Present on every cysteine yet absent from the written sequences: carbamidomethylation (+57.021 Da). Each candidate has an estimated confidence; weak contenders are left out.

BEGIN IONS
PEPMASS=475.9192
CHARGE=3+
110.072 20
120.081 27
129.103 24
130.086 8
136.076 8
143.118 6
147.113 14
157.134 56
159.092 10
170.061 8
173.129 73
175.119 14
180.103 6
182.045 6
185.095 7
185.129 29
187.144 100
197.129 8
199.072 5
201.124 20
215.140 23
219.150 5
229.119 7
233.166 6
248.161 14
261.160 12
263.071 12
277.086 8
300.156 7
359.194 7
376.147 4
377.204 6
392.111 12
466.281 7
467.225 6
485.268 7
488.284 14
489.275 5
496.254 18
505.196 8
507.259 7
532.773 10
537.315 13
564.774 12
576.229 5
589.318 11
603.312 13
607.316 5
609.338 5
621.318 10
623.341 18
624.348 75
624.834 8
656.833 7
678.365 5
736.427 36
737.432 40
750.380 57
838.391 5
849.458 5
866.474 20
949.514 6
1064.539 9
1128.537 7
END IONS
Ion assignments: y(1) (147.113), y(3) (466.281), y(4) (537.315), y(5) (624.348), y(6) (737.432), y(7) (866.474), y(8)²⁺ (507.259), y(9) (1128.537), y(9)²⁺ (564.774), y(10)²⁺ (621.318), y(11)²⁺ (656.833), b(2) (185.129), y(1)-H2O (129.103), y(1)-NH3 (130.086), y(5)-NH3 (607.316), y(8)-CH4SO (949.514), y(9)-CH4SO (1064.539), y(9)-CH4SO²⁺ (532.773), y(10)-CH4SO²⁺ (589.318), y(11)-CH4SO²⁺ (624.834), a(2) (157.134), internal ALD (300.156), internal DM[Oxidation]E (392.111), internal LDM[Oxidation]E (505.196), Y immonium (136.076)
Best candidate: LALDM[Oxidation]EISAYRK
ID confidence: 99%
Lower-ranked matches: n/a
Mods: oxidation on M5
Formula: C62H104N16O20S
Intensity explained: 40%
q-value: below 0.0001
Neutral mass: 1424.736 Da
Residues the ladder does not order: Y10-R11

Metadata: Sample origin: Homo sapiens. Cells grown 72 h, crosslinked with DTBP, lysed in RIPA, cell bodies washed off, adhesion complexes scraped, acetone-precipitated, in-gel trypsin digested; nanoLC-MS/MS (UltiMate 3000, Q Exactive HF, 60 min gradient), Mascot/Scaffold spectral counting. Sample details: material: integrin adhesion complexes from keratinocytes; time: 72 h culture; extract: DTBP-crosslinked integrin adhesion complex isolation, in-gel trypsin digestion. The peptides come from proteins digested with trypsin. Mass spectrometer: Q Exactive HF.